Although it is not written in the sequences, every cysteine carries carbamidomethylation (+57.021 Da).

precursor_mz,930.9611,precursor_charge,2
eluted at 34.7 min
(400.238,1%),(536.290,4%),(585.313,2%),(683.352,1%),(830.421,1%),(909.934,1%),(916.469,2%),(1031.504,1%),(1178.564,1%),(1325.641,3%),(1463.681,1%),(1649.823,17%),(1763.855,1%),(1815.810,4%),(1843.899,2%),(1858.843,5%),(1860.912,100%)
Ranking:
- PNPQVFFDMTVGGAPAGR | 90%
Modified residues: none | Calculated monoisotopic mass: 1859.8989 Da | Error: +4.7 ppm | Share of listed intensity explained: 91% | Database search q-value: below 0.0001 | Order taken from the database: P3-V5, M9-V11, G12-A14, P15-R18
Labelled peaks:
ion	m/z
y4	400.238
y7	585.313
y10	916.469
y11	1031.504
y12	1178.564
y13	1325.641
y16	1649.823
y17	1763.855
b5	536.290
b6	683.352
b7	830.421
parent	1860.912

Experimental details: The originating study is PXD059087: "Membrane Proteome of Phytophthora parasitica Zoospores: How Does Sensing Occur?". In terms of species, the sample is from Phytophthora nicotianae. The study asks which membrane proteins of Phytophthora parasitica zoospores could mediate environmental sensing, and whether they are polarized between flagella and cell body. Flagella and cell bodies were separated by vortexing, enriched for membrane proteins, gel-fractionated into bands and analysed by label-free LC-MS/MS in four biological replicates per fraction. Conditions of this sample: material: zoospore flagella membrane fraction; time: zoospore stage; medium: V8 liquid medium, then 2% water agar for 7 days, zoospores released in water; extract: membrane-enriched (Mem-PER), SDS-PAGE gel band in-gel tryptic digest. The proteins had been digested by trypsin. Instrument: timsTOF Pro.